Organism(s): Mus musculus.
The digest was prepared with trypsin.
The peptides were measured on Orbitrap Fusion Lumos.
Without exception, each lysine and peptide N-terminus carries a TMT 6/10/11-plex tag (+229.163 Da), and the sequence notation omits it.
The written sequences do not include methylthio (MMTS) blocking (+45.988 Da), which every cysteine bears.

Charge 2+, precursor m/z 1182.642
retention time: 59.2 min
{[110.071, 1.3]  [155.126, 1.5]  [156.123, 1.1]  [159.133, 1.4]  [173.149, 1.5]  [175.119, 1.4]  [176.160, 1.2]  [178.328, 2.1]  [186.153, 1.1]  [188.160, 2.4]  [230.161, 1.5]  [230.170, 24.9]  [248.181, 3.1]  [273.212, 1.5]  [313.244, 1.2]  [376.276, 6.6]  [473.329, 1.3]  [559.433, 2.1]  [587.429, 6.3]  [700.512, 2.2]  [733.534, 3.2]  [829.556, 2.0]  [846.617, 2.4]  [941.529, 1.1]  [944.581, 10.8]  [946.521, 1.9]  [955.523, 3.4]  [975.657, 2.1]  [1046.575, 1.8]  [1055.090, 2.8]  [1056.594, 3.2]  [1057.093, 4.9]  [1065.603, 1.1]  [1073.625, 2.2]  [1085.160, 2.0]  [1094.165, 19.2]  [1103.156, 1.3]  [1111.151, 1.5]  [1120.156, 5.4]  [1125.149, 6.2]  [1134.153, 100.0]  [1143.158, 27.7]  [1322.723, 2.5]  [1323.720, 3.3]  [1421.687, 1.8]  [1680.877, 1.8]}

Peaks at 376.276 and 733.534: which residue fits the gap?
Taking the difference yields 357.258, in agreement with lysine (K) with a TMT 6/10/11-plex tag, residue mass 357.258.

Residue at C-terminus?
It is lysine (K).

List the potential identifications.
KLEDECS(ph)ELKK
Confidence: 99%

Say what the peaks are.
intact tag (230.170) | y1 (376.276) | a1 (559.433) | b1 (587.429) | b2 (700.512) | y2 (733.534) | b3 (829.556) | y3 (846.617) | b4 (944.581) | y4 (975.657) | b5-NH3 (1056.594) | b5 (1073.625) | y7-H3PO4 (1322.723) | y7-H3PO4 M+1 (1323.720)

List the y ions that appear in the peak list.
y1, y2, y3 and y4.

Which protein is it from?
Myosin-2 (Myh2, G3UW82), residues 949 to 959 (other genes whose proteins hold it: 6).

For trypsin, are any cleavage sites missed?
2 found, after K1 and K10.

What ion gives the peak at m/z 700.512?
The identity of the m/z 700.512 peak is b2: the first 2 residues (KL), charge 1+.